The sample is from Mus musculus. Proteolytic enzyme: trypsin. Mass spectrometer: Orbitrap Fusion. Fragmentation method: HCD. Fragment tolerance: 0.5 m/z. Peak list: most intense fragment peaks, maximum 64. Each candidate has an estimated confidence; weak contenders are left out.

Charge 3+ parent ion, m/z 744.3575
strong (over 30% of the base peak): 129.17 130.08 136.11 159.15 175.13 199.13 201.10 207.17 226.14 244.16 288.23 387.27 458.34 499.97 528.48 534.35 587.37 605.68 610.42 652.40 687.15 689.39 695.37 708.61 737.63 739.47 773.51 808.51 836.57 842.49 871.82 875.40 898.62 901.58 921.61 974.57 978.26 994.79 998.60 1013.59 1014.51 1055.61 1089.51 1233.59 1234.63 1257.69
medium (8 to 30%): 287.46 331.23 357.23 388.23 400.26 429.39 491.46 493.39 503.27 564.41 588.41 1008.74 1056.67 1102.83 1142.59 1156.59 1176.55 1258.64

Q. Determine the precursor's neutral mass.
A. Neutral mass: 2230.051 Da; formula: (m/z − 1.00728) × 3.

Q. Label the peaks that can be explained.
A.
159.15 W immonium
175.13 y1
288.23 y2
387.27 y3
429.39 b7-H2O++
458.34 y4
499.97 y8++
528.48 y9++
587.37 y5
588.41 y5 13C
773.51 y6
875.40 b7
901.58 y7
974.57 b8
998.60 y8
1055.61 y9
1056.67 y9 13C
1089.51 b9
1142.59 y10
1176.55 b10
1233.59 b11
1234.63 b11 13C
1257.69 y11
1258.64 y11 13C

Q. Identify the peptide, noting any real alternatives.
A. TRQENDMVDSGPQWEAVLR (0.99)

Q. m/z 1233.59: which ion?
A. Ion: b11. m/z: 1233.59. Corresponds to the first 11 residues (TRQENDMVDSG), charge 1+.

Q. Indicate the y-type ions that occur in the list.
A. y1, y2, y3, y4, y5, y6, y7, y8, y9, y10 and y11.

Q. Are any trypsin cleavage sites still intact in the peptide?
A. 1, located after R2.